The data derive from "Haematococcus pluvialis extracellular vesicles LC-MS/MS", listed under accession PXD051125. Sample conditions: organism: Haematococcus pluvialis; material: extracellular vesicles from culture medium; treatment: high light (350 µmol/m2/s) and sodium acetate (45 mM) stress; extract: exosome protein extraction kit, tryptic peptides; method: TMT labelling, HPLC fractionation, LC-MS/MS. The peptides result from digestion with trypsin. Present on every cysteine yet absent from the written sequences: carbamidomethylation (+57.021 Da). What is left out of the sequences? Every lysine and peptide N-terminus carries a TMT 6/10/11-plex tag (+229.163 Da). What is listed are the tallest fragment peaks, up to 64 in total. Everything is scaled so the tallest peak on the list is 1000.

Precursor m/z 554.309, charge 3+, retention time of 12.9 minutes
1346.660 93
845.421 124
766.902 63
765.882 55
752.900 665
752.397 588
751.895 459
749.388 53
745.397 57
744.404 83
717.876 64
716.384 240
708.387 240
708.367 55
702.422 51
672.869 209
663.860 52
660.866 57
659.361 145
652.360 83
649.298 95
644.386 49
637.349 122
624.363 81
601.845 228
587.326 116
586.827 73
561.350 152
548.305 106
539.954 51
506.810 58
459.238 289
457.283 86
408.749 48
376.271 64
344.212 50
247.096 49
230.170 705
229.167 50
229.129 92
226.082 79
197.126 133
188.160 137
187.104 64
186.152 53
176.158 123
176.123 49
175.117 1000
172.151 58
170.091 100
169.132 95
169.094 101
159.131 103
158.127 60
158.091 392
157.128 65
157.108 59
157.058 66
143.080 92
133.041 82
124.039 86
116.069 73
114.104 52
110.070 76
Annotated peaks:
* 133.041 = immonium C(cam)
* 157.108 = y1-H2O
* 158.091 = y1-NH3
* 175.117 = y1
* 176.123 = y1 isotope
* 229.129 = y2-NH3
* 230.170 = cleaved tag
* 344.212 = b1
* 408.749 = b3 2+
* 457.283 = b4 2+
* 459.238 = b2
* 506.810 = b5 2+
* 548.305 = precursor-H2O 3+
* 586.827 = b6 2+
* 601.845 = y9 2+
* 637.349 = b7 2+
* 649.298 = y6
* 659.361 = y10 2+
* 663.860 = b8-H2O 2+
* 672.869 = b8 2+
* 708.387 = b9 2+
* 845.421 = y8
Candidate sequences: {"NDKPVCTAAAR": "99%"}
Chemical formula: C64[13C]8H123N19[15N]2O21S | Share of listed intensity explained: 47% | Bonds covered: 10 of 10 | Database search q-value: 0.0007 | Protein match: MI domain-containing protein (HaLaN_05162, A0A699YKB9) | Position in protein: 88-98 | Neutral mass: 1659.905 Da